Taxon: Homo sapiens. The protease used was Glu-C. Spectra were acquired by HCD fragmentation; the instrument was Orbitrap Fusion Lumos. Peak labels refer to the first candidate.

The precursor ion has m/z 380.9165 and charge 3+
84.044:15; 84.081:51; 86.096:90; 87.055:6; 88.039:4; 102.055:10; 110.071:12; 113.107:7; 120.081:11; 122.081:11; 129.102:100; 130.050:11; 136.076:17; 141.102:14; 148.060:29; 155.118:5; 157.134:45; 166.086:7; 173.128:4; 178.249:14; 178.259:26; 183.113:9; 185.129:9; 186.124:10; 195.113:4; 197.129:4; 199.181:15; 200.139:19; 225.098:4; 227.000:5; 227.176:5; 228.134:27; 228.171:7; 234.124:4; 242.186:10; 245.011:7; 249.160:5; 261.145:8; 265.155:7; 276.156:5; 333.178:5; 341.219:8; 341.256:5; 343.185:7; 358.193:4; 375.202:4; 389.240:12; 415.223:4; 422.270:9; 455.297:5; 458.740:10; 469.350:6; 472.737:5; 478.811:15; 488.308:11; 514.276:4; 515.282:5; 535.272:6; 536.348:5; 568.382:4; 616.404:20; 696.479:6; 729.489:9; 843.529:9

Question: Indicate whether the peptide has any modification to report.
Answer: The answer is no.

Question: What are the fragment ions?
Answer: immonium E-H2O 84.044; immonium K-NH3 84.081; immonium L/I 86.096; immonium N 87.055; immonium E 102.055; y1-H2O 130.050; y1 148.060; a2 157.134; b2 185.129; y2 261.145; internal LLN 341.219; internal IKV 341.256; y3 389.240; y7++ 422.270; internal NIKV 455.297; internal IKVK 469.350; y8++ 478.811; y4 488.308; y5 616.404; y6 729.489; y7 843.529

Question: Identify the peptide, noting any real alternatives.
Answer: ALLNIKVKLE (99%)

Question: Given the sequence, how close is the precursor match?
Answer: With a calculated m/z of 380.9165, the error comes to -0.1 ppm.

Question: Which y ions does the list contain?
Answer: y1, y2, y3, y4, y5, y6, y7 and y8.

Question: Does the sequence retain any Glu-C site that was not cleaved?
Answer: Count: 0.

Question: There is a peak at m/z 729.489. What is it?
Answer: The signal at m/z 729.489 corresponds to y6, namely the last 6 residues (IKVKLE), charge 1+.